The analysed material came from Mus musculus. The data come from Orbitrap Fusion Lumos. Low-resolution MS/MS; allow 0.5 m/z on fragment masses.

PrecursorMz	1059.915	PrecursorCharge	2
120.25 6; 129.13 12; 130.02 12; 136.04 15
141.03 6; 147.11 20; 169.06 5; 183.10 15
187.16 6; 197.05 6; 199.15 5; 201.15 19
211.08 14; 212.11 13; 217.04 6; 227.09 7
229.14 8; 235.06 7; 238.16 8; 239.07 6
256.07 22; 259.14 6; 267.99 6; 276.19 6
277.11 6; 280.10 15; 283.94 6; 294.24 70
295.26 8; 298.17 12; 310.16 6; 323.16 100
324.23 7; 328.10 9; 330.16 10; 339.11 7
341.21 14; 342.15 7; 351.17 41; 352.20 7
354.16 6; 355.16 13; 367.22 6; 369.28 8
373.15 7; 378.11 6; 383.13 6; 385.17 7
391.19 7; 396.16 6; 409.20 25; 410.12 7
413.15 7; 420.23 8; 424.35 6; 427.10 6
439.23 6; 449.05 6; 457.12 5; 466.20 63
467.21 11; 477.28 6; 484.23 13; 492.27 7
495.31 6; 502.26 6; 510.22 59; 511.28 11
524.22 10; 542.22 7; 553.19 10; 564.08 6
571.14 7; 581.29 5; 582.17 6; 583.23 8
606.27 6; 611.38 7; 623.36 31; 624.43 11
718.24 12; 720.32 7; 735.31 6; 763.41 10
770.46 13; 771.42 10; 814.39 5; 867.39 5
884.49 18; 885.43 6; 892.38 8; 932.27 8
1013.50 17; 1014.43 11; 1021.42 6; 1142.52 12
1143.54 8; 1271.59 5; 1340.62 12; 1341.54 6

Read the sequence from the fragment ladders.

The precursor ion at m/z 1059.915 carries charge 2+, so its neutral mass is 2117.815 Da.

y ions read from the C-terminal end; the starting point is water plus a proton (19.018):
y1 147.11: +128.09 = K/Q
y2 294.24: +147.13 = F
y3 409.20: +114.96 = D
y4 510.22: +101.02 = T
y5 623.36: +113.14 = L/I
y6 770.46: +147.10 = F
y7 884.49: +114.03 = N
y8 1013.50: +129.01 = E
y9 1142.52: +129.02 = E
y10 1271.59: +129.07 = E
From the last y ion up to MH+: 847.23 = a gap that this step does not resolve

b series, N-terminal end first, starting from the mass of a proton (1.007):
b2 229.14: +228.13 = a gap that could be D + L/I, or E + V, or M + P, or N + N
b ion 396.16: +167.02 = a gap that this step does not resolve
b ion 467.21: +71.05 = A
b ion 582.17: +114.96 = D

b 582.17 plus y 1271.59 differs from the neutral mass plus two protons by 266.07 = a gap that could be C + Y, or E + H

These singly charged ions give only part of the sequence: (228.13 Da)(167.02 Da)AD(266.07 Da)EEENFLTDF(K/Q). L is written for L/I.

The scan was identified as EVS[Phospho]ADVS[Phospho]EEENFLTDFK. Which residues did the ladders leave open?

EV weighs 228.111, for the gap of 228.13.
S[Phospho] weighs 166.998, for the gap of 167.02.
VS[Phospho] weighs 266.067, for the gap of 266.07.
Whole peptide: calculated 2117.812 Da, measured 2117.815.

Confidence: 99%
Peak annotations:
294.24 y2
510.22 y4
623.36 y5
409.20 y3
147.11 y1
201.15 a2
884.49 y7
1013.50 y8
211.08 b2-H2O
484.23 b5-H3PO4
770.46 y6
1142.52 y9
1340.62 y11-H3PO4
130.02 y1-NH3
298.17 b3-H3PO4
129.13 y1-H2O
1014.43 y8 isotope
624.43 y5 isotope
467.21 b4
511.28 y4 isotope
1143.54 y9 isotope
583.23 b6-H3PO4
229.14 b2
369.28 b4-H3PO4
410.12 y3 isotope
391.19 y3-H2O
492.27 y4-H2O
378.11 b3-H2O
1341.54 y11-H3PO4 isotope
276.19 y2-H2O
606.27 y5-NH3
449.05 b4-H2O
885.43 y7 isotope
396.16 b3
582.17 b5
564.08 b5-H2O
439.23 a4
867.39 y7-NH3
1271.59 y10